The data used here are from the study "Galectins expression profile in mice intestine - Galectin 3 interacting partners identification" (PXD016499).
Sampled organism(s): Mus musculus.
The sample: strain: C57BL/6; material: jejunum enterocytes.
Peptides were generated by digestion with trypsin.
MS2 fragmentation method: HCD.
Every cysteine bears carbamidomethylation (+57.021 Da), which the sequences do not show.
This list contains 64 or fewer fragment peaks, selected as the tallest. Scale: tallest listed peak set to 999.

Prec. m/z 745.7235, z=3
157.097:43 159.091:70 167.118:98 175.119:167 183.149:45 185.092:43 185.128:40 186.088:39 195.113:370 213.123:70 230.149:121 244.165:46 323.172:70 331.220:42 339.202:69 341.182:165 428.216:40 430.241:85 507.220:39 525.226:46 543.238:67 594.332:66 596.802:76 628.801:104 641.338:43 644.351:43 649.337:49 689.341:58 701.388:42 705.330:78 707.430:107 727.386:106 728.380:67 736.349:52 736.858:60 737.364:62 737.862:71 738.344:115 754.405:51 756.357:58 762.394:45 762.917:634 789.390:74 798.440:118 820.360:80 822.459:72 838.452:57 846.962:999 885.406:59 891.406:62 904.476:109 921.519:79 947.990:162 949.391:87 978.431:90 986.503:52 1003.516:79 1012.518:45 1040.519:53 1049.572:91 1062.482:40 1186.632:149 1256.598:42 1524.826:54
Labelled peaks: 175.119 is y1 +R | 594.332 is y4 +YQK | 921.519 is y7 +VDI | 1049.572 is y8 +Q | 1186.632 is y9 +H | 1524.826 is y12 +PLQ | 762.917 is y12^2 | 798.440 is y13^2 +A | 846.962 is y14^2 +P | 904.476 is y15^2 +D | 947.990 is y16^2 +S | 213.123 is b2 +[Acetyl]-LG | 341.182 is b3 +Q | 428.216 is b4 +S | 543.238 is b5 +D | 649.337 is y10-NH3^2 | 754.405 is y12-NH3^2 | 838.452 is y14-NH3^2 | 1003.516 is y17-NH3^2 | 195.113 is b2-H2O | 323.172 is b3-H2O | 525.226 is b5-H2O | 756.357 is b14-NH3^2 | 185.128 is a2 | 186.088 is internal-GQ | 339.202 is internal-PLQ | 644.351 is internal-PAPLQH
Sequences that fit:
1. [Acetyl]-LGQSDPAPLQHQVDIYQKR (0.80)
Neutral mass: 2234.149 Da